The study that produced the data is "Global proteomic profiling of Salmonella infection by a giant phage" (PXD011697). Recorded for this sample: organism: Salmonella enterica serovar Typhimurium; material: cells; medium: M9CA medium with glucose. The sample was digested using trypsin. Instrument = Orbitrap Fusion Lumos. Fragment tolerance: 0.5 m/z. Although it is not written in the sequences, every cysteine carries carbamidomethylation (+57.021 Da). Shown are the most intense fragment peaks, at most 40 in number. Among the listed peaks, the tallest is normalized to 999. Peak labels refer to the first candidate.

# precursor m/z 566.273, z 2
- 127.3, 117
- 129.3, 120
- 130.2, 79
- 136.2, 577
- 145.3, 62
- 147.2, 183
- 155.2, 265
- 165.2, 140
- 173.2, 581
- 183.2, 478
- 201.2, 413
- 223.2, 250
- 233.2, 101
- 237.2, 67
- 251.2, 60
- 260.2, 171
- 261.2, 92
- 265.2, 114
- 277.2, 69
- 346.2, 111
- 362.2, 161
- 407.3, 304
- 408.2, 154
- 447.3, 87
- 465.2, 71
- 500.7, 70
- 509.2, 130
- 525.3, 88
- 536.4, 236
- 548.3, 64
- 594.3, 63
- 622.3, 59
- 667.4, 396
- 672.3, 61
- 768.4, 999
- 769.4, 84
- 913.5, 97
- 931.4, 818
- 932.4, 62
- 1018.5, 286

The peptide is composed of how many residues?
It has 9 residues.

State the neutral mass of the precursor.
The neutral mass is 1130.531 Da, from (m/z − 1.00728) × 2.

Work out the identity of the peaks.
147.2,y1+ +K
260.2,y2+ +L
407.3,y3+ +F
536.4,y4+ +E
667.4,y5+ +M
768.4,y6+ +T
931.4,y7+ +Y
1018.5,y8+ +S
201.2,b2+ +(ac)-AS
465.2,b4+ +YT
913.5,y7-H2O+
500.7,y8-H2O++
183.2,b2-H2O+
346.2,b3-H2O+
447.3,b4-H2O+
173.2,a2+
136.2,Y immonium
769.4,y6+ M+1
932.4,y7+ M+1

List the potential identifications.
(ac)-ASYTMEFLK
Confidence in the match: highly likely
Runners-up: none found

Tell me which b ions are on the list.
b2 and b4.

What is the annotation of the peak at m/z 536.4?
At m/z 536.4: y4+, corresponding to the last 4 residues (EFLK), charge 1+.

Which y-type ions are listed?
y1, y2, y3, y4, y5, y6, y7 and y8.